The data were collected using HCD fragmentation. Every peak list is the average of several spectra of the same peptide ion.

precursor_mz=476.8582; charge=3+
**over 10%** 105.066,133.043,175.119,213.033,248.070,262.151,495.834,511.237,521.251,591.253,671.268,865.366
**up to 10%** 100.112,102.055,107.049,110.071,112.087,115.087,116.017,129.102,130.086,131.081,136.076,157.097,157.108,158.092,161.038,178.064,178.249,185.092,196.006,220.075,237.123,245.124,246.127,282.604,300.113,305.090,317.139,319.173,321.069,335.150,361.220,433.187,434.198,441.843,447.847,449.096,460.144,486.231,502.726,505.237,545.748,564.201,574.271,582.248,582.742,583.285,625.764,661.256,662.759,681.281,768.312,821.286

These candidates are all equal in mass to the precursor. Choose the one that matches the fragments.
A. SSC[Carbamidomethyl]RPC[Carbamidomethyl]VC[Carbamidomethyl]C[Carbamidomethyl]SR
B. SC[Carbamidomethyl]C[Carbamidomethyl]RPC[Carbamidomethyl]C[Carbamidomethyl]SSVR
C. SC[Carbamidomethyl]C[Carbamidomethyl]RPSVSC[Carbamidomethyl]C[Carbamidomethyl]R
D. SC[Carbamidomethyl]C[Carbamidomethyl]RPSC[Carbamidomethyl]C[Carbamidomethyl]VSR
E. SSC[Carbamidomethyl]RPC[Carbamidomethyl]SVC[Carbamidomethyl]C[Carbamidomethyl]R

The peptide is SC[Carbamidomethyl]C[Carbamidomethyl]RPSC[Carbamidomethyl]C[Carbamidomethyl]VSR (D).

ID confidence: 99%
Interpreted peaks:
591.253 y9^2
133.043 Imm-C(cam)
671.268 y10^2
175.119 y1
865.366 y7
521.251 y4
511.237 y8^2
262.151 y2
248.070 b2
361.220 y3
220.075 a2
112.087 Imm-R-NH3
317.139 C[Carbamidomethyl]R internal
582.742 y9-NH3^2
681.281 y5
158.092 y1-NH3
433.187 y7^2
447.847 y10^3
157.097 PS-CO internal
582.248 y9-H2O^2
245.124 y2-NH3
768.312 y6
321.069 C[Carbamidomethyl]C[Carbamidomethyl] internal
564.201 b4
157.108 y1-H2O
662.759 y10-NH3^2
661.256 b5
282.604 b4^2
502.726 y8-NH3^2
185.092 PS internal